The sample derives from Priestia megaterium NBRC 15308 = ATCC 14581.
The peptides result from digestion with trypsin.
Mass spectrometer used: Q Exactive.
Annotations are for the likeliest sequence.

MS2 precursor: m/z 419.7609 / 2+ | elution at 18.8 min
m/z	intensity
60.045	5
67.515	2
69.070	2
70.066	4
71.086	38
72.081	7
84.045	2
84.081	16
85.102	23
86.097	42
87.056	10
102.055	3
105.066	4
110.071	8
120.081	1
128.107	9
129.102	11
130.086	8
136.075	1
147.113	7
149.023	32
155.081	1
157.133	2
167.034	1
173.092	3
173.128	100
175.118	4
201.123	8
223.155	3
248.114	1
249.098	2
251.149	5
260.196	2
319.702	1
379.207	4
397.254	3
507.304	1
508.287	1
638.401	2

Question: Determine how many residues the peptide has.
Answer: It has 7 residues.

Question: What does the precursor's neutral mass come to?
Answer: 837.507 Da, calculated as (m/z − 1.00728) × 2.

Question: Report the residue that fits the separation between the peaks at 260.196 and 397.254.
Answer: That is a gap of 137.058, so it matches histidine (H) (residue mass 137.059).

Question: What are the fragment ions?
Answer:
147.113 → y_1
260.196 → y_2
397.254 → y_3
638.401 → y_5
319.702 → y_5^2
201.123 → b_2
129.102 → y_1-18
130.086 → y_1-17
507.304 → y_4-18
508.287 → y_4-17
60.045 → a_1
173.128 → a_2
223.155 → internal-HL-28
251.149 → internal-HL
379.207 → internal-IQH
84.045 → Imm-Q-17
84.081 → Imm-K-17
86.097 → Imm-L/I
110.071 → Imm-H

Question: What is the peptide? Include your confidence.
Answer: SIIQHLK
Probability: 85%
Next best: n/a